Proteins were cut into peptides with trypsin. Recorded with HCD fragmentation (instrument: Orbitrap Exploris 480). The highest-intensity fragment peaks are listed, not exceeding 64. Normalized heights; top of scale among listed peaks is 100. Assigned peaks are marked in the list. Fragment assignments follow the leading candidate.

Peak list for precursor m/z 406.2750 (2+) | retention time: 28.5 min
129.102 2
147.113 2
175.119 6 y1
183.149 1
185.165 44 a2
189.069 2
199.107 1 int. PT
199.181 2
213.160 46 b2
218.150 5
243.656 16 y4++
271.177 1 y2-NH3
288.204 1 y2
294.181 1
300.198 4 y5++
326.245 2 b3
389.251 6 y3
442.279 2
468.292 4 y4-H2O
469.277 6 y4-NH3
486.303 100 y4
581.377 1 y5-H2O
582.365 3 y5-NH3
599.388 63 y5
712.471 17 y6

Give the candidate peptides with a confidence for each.
VLLPTIR
Estimated confidence: 99%

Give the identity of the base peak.
m/z: 486.303 | Ion: y4 | Description: the last 4 residues (PTIR), charge 1+

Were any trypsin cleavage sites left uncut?
No, none.